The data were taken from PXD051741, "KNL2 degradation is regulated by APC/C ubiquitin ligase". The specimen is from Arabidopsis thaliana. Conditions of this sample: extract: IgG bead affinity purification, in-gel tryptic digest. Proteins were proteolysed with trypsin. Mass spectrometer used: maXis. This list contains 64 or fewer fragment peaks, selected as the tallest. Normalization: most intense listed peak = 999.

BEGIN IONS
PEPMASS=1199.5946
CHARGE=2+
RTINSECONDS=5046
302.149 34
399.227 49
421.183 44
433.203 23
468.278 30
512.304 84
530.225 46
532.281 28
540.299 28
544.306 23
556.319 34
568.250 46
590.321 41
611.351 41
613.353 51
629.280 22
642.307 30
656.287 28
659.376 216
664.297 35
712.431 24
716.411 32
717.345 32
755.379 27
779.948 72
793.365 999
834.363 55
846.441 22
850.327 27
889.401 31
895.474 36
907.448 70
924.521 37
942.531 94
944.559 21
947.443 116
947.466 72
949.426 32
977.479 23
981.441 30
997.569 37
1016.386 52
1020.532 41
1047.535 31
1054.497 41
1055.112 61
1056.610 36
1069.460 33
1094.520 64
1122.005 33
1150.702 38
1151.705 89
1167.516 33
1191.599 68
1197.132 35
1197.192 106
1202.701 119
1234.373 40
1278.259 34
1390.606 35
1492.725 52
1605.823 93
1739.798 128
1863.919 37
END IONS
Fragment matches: b4 = 399.227; y4 = 421.183; b5 = 512.304; y5 = 568.250; b6 = 659.376; y8 = 793.365; b9-H2O = 924.521; b9 = 942.531; y10 = 977.479; b15 = 1492.725; b16 = 1605.823; y18 = 1739.798
First choice: VLDALFPSVLGGTC[Trioxidation]AIPGAFGC[Carbamidomethyl]GK
Reliability: 0.35